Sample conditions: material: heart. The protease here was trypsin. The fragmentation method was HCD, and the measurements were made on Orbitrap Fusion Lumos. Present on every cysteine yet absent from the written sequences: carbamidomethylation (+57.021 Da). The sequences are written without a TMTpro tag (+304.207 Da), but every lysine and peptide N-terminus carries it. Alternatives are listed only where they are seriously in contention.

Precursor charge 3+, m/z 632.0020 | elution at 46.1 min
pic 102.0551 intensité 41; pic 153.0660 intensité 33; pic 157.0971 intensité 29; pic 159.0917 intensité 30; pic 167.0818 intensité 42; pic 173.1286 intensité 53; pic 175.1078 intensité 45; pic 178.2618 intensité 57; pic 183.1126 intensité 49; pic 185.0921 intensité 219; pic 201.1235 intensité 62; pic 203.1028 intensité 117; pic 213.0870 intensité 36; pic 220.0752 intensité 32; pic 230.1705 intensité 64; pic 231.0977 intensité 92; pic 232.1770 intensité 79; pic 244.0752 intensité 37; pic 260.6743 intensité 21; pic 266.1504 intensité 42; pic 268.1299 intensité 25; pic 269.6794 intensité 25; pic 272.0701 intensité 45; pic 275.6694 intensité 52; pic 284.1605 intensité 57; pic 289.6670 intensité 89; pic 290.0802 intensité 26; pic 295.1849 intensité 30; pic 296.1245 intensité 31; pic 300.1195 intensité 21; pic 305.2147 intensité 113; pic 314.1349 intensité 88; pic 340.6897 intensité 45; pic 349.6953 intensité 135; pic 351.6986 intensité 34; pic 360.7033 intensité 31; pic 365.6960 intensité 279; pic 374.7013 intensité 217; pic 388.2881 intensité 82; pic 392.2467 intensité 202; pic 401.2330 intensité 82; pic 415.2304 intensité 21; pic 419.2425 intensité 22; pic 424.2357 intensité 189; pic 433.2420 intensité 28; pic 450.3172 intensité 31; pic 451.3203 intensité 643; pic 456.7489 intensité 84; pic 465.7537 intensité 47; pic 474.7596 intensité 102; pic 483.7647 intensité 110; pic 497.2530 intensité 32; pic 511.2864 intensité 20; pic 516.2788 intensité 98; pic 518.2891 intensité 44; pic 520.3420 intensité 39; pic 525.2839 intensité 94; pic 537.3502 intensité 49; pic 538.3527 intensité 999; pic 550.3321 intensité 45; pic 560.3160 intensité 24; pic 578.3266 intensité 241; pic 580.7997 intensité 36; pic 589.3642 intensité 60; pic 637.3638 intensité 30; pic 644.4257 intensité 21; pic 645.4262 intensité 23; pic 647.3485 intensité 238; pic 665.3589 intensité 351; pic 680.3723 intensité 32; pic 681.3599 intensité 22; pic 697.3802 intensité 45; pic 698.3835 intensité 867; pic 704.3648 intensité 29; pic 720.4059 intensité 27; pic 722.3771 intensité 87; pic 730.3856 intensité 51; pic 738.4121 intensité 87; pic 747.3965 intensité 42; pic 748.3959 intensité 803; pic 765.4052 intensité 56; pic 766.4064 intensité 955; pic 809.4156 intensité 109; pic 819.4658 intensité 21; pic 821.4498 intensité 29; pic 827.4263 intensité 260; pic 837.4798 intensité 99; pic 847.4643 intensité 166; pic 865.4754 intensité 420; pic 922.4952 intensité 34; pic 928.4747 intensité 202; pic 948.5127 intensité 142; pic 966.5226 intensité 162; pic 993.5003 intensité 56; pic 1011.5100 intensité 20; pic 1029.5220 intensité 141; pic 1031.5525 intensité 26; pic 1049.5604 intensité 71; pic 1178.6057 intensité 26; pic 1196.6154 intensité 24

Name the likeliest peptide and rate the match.
SWSTVTTECSK
Conf.: confident, 99%

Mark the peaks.
imm(E) (102.0551), imm(W) (159.0917), int. TV-CO (173.1286), int. TT-CO (175.1078), int. TV-H2O (183.1126), int. TT-H2O (185.0921), int. TV (201.1235), int. TT (203.1028), int. TE-H2O (213.0870), int. TE (231.0977), y2-H2O 2+ (260.6743), y2 2+ (269.6794), int. EC-H2O (272.0701), int. EC (290.0802), tag ion (305.2147), y3-H2O 2+ (340.6897), y3 2+ (349.6953), b1 (392.2467), y1 (451.3203), y2-H2O (520.3420), y2 (538.3527), a2 (550.3321), b2-H2O (560.3160), b2 (578.3266), a3 (637.3638), b3-H2O (647.3485), b3 (665.3589), y3-H2O (680.3723), y3-NH3 (681.3599), y3 (698.3835), a4 (738.4121), b4-H2O (748.3959), b4 (766.4064), y4-H2O (809.4156), y4 (827.4263), a5 (837.4798), b5-H2O (847.4643), b5 (865.4754), y5 (928.4747), b6-H2O (948.5127), b6 (966.5226), y6-H2O (1011.5100), y6 (1029.5220), b7-H2O (1049.5604), b8-H2O (1178.6057), b8 (1196.6154)

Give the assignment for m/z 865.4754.
The m/z 865.4754 peak is b5, meaning the first 5 residues (SWSTV), charge 1+.

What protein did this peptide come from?
Titin (Ttn, A2ASS6), residues 21621 to 21631.

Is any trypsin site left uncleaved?
There are none.